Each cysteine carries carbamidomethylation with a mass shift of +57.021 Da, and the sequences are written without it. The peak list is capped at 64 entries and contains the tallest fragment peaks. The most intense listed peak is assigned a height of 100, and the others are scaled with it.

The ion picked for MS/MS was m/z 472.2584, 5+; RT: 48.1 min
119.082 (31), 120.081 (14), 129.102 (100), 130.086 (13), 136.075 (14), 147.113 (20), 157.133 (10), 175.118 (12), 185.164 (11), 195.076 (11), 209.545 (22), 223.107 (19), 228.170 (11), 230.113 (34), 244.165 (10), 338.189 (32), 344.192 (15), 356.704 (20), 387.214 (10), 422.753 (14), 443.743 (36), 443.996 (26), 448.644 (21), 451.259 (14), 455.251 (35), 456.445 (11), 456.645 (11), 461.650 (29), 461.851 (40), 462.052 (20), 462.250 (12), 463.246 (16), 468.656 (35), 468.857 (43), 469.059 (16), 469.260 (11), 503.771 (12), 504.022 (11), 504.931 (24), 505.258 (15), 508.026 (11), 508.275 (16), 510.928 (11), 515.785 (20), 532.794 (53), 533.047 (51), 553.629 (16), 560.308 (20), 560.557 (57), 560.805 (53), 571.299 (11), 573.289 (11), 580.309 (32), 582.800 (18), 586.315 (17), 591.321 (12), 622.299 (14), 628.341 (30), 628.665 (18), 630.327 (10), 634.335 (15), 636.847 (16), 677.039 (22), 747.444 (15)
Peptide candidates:
1) TQVKELKEEIEEKNRENLK	very strong
Formula: C100H173N29O36
Mass error: -1.8 ppm
Cleavages seen: 12 of 18
Protein: Rho-associated protein kinase 1 (ROCK1, Q13464)
Residues: 858-876
Neutral mass: 2356.256 Da
Identified fragments:
147.11,y1 +K
387.21,y6 2+
451.26,y7 2+ +K
515.79,y8 2+ +E
344.19,y8 3+
580.31,y9 2+ +E
636.85,y10 2+ +I
510.93,y12 3+ +EE
553.63,y13 3+ +K
591.32,y14 3+ +L
634.34,y15 3+ +E
677.04,y16 3+ +K
230.11,b2 +TQ
586.32,b5 +VKE
129.10,y1-H2O
130.09,y1-NH3
571.30,y9-H2O 2+
628.34,y10-NH3 2+
468.66,prec-H2O 5+
468.86,prec-NH3 5+
469.06,prec-NH3 5+ M+1
469.26,prec-NH3 5+ M+2

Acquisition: The sample is from Homo sapiens. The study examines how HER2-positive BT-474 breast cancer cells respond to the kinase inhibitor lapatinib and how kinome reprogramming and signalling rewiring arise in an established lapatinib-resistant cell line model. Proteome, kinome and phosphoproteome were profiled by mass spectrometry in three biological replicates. Sample details: material: cultured breast cancer cells. Proteolysis was carried out with trypsin. Spectra were acquired by HCD fragmentation.